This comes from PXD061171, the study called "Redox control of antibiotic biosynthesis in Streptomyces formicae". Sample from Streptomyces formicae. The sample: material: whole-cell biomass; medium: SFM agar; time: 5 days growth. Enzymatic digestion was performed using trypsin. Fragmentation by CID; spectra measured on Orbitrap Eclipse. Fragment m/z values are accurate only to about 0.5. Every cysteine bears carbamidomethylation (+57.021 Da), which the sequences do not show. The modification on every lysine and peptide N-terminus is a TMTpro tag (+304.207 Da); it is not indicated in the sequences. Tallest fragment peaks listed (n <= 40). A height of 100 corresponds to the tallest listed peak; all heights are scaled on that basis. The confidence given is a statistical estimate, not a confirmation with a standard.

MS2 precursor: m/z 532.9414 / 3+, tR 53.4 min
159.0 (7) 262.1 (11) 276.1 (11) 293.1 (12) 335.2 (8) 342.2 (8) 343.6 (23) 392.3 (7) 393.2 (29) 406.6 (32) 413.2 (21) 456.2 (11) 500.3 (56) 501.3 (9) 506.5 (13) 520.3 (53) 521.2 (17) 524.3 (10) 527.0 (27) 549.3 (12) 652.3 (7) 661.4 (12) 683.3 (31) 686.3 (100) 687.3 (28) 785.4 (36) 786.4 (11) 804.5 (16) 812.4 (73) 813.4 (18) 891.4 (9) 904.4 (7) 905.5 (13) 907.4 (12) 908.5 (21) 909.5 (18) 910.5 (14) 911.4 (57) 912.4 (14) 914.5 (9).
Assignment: SQYEVWSHTR, almost certain
Modifications: only the fixed ones
Molecular formula: C65[13C]7H106N18[15N]2O21
Precursor mass error: +0.4 ppm
Explained intensity: 82%
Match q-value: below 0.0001
Protein: UDP-glucose 4-epimerase (KY5_0767, A0A291Q2S5)
Protein's organism: Streptomyces formicae
Measured neutral mass: 1595.802 Da
Residues the ladder does not order: T9-R10
Peak identities: y2 at 276.1, y3 at 413.2, y4 at 500.3, y5 at 686.3, y5++ at 343.6, y6 at 785.4, y6++ at 393.2, y7 at 914.5, b1 at 392.3, b2 at 520.3, b3 at 683.3, b3++ at 342.2, b4 at 812.4, b4++ at 406.6, b5 at 911.4, b5++ at 456.2, b6++ at 549.3, b8++ at 661.4, b8-H2O++ at 652.3, p-H2O+++ at 527.0, imm W at 159.0, y4 13C at 501.3, b2 13C at 521.2, y5 13C at 687.3, y6 13C at 786.4, b4 13C at 813.4, b5 13C at 912.4